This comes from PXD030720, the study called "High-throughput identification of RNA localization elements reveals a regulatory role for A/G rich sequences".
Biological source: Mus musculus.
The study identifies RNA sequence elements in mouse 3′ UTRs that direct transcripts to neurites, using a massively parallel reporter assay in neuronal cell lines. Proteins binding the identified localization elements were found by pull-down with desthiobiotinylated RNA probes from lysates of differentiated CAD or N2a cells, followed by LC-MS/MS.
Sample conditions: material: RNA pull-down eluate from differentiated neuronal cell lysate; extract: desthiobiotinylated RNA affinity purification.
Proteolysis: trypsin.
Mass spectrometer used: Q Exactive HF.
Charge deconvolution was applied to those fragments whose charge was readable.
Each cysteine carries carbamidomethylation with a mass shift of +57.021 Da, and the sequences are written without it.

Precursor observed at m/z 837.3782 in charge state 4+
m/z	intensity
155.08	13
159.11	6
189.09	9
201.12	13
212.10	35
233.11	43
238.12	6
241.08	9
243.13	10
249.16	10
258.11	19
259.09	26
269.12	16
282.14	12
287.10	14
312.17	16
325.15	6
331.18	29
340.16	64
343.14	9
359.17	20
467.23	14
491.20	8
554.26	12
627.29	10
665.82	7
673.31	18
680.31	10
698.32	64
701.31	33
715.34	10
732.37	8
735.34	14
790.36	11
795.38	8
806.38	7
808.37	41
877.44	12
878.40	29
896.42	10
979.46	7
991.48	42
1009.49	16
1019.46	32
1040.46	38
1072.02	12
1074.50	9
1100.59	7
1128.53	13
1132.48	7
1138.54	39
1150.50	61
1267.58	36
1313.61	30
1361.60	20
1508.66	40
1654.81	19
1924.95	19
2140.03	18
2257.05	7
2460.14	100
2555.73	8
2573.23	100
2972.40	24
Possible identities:
- LYQSAGGMPGGMPGGFPGGGAPPSGGASSGPTIEEVD | 60%
- another sequence or form | 40%
Neutral mass: 3345.484 Da
Fragment ions: y2 at 233.11, a2 at 249.16, y4 at 491.20, b8-H2O at 790.36, b8 at 808.37, b11 at 1019.46, b12-H2O at 1132.48, b12 at 1150.50, b15 at 1361.60, b16 at 1508.66